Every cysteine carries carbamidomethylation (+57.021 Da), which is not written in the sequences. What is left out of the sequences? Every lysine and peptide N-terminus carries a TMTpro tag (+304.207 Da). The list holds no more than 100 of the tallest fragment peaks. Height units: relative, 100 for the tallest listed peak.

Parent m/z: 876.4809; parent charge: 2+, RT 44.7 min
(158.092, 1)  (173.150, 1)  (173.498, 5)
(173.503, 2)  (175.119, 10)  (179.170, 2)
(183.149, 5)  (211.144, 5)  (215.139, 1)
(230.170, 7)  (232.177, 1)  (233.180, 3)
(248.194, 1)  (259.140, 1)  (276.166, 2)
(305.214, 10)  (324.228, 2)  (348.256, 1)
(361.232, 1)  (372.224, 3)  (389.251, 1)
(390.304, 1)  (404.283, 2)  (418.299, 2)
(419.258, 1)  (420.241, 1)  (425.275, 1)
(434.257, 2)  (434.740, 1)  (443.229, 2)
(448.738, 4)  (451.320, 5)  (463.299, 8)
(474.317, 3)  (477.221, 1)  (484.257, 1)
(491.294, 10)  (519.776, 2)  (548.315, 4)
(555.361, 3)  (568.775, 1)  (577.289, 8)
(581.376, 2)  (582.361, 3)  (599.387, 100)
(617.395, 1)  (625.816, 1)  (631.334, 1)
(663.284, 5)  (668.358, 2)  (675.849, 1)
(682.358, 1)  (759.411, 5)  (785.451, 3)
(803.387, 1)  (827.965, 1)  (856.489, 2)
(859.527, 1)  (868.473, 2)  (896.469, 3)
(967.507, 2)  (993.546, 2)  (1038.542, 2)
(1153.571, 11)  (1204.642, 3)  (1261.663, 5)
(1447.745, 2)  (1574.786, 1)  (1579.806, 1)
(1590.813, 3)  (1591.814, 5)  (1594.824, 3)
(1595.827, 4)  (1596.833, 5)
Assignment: WGPNHAADPIITR - 0.99
Chemical formula: C73[13C]7H123N21[15N]2O21 | Bonds covered: 11 of 12 | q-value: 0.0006 | Species: Rattus norvegicus
Annotation: y1-17 158.092, y1 175.119, PI-28 internal 183.149, PI internal 211.144, IT internal 215.139, y2-17 259.140, y2 276.166, intact tag 305.214, PII internal 324.228, y3-17 372.224, y3 389.251, PIIT internal 425.275, a1 463.299, b6^2+ 484.257, b1 491.294, b7^2+ 519.776, b2 548.315, b8-17^2+ 568.775, b8^2+ 577.289, y5-18 581.376, y5-17 582.361, y5 599.387, b9^2+ 625.816, y12^2+ 631.334, b10^2+ 682.358, b4 759.411, y7 785.451, y8 856.489, a5 868.473, b5 896.469, b6 967.507, y9 993.546, b7 1038.542, b8 1153.571, y11 1204.642, y12 1261.663

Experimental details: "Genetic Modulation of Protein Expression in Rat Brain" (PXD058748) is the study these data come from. Sample source (organism): Rattus norvegicus. The sample: material: whole brain. The digesting enzyme was trypsin. Acquisition: HCD on Orbitrap Fusion.